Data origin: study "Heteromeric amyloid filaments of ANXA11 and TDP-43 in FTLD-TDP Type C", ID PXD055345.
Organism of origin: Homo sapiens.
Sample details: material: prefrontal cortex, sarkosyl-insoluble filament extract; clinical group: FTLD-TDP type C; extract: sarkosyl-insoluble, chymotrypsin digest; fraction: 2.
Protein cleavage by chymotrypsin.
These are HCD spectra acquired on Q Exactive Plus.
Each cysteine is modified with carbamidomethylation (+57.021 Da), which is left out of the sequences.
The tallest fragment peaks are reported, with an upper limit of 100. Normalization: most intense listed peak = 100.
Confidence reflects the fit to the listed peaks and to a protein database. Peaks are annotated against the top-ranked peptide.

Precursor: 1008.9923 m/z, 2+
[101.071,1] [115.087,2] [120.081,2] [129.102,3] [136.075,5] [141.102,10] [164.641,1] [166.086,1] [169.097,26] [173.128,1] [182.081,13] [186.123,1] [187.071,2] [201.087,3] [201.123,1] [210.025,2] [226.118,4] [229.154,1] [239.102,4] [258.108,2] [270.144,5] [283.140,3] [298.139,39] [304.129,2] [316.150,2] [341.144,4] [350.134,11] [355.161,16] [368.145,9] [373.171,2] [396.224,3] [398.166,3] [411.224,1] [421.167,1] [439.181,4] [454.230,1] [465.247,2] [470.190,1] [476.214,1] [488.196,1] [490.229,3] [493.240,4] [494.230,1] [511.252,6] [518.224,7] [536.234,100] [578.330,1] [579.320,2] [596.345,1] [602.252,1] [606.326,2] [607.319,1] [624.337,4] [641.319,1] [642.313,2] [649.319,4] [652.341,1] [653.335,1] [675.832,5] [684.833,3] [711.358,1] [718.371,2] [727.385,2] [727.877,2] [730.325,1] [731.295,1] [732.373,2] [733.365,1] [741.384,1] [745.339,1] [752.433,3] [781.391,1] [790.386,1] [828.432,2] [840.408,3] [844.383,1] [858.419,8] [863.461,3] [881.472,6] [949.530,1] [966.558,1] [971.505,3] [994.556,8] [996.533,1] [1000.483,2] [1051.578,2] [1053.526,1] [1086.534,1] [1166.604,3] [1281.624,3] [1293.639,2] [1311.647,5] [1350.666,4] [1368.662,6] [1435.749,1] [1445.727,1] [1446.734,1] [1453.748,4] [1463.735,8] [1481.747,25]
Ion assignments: 182.081 = y1, 239.102 = y2, 368.145 = y3, 439.181 = y4, 536.234 = y5, 649.319 = y6, 396.224 = b4, 511.252 = b5, 624.337 = b6, 752.433 = b7, 881.472 = b8, 994.556 = b9, 1051.578 = b10, 1166.604 = b11, 1281.624 = b12, 641.319 = b12^2+, 1368.662 = b13, 684.833 = b13^2+, 1481.747 = b14, 741.384 = b14^2+, 350.134 = y3-H2O, 421.167 = y4-H2O, 518.224 = y5-H2O, 493.240 = b5-H2O, 606.326 = b6-H2O, 863.461 = b8-H2O, 675.832 = b13-H2O^2+, 1463.735 = b14-H2O, 732.373 = b14-H2O^2+, 781.391 = b15-NH3^2+, 966.558 = a9, 1453.748 = a14, 1000.483 = prec-NH3^2+, 141.102 = int(PA-CO), 169.097 = int(PA), 173.128 = int(SL-CO), 187.071 = int(EG), 201.087 = int(AE), 201.123 = int(SL), 226.118 = int(PQ), 258.108 = int(AEG), 283.140 = int(GPQ), 298.139 = int(PAE), 316.150 = int(DSL), 341.144 = int(PQD), 355.161 = int(PAEG), 398.166 = int(GPQD), 411.224 = int(LPAE), 454.230 = int(PQDL), 101.071 = imm Q, 136.075 = imm Y
Peptide: LGPQDLKELGDDSLPAEGY [99%]
Modifications: none
Molecular formula: C88H137N21O33
Monoisotopic mass: 2015.9688 Da
Precursor error: +0.6 ppm
Explained intensity: 81%
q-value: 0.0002
Protein match: Ankyrin-3 (ANK3, Q12955)
Location: 884-902
Organism: Homo sapiens
Observed mass: 2015.970 Da